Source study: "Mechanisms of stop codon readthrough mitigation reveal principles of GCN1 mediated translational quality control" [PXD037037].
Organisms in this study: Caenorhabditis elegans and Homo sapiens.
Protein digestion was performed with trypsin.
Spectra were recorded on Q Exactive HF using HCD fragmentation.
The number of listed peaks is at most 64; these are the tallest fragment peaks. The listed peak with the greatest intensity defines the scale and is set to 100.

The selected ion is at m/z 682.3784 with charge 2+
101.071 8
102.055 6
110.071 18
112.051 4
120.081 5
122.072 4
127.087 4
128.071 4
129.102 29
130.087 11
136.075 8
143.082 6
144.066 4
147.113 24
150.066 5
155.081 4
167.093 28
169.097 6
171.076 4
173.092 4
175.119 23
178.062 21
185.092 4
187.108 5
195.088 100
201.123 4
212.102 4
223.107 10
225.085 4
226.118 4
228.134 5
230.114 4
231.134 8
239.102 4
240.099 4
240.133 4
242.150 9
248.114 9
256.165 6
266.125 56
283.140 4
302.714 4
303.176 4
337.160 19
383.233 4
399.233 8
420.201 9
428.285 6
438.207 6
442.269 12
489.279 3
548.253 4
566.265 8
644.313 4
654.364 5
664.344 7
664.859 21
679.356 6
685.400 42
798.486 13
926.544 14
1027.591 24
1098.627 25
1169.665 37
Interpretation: GHAATQLPVK[Carboxymethyl]QR
Match confidence: 75%
Alternatives: nothing close
Ions assigned: imm. Q = 101.071; imm. H = 110.071; internal AA = 143.082; internal AT-H2O = 155.081; a2 = 167.093; internal AT = 173.092; y1 = 175.119; b2 = 195.088; internal TQ-H2O = 212.102; internal TQ = 230.114; internal QL = 242.150; b3-H2O = 248.114; b3 = 266.125; y2 = 303.176; b4 = 337.160; b5-H2O = 420.201; b5 = 438.207; y3 = 489.279; b6-H2O = 548.253; b6 = 566.265; b7 = 679.356; y5 = 685.400; y6 = 798.486; y7 = 926.544; y8 = 1027.591; y9 = 1098.627; y10 = 1169.665